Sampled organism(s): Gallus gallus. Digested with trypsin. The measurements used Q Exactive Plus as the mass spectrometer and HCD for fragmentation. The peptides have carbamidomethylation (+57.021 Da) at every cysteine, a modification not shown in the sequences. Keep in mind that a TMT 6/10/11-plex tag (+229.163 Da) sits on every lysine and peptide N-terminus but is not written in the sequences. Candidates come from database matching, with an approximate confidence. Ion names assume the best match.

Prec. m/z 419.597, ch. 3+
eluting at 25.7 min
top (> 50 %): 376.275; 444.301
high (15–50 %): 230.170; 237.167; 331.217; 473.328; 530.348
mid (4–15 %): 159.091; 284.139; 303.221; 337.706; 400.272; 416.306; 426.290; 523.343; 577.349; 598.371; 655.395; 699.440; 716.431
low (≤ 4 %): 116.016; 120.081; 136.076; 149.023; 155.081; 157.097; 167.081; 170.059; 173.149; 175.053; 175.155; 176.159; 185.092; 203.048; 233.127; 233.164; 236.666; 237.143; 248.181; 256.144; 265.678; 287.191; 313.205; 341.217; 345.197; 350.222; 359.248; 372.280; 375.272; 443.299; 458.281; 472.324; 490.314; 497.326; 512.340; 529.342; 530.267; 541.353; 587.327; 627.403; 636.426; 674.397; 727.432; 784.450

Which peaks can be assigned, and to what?
int. GP 155.081; immonium W 159.091; cleaved tag 230.170; y2++ 237.167; int. PW-CO 256.144; y3++ 265.678; int. PW 284.139; a1 303.221; b1 331.217; y1-NH3 359.248; y1 376.275; a2 416.306; b2-H2O 426.290; b2 444.301; y2 473.328; y3-H2O 512.340; b3-H2O 523.343; y3 530.348; b3 541.353; a4 699.440; y4 716.431; b4 727.432; b5 784.450

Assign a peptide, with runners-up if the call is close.
1. TLPWGPK (99%)

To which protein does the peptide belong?
Vigilin (HDLBP, P81021), residues 1263 to 1269.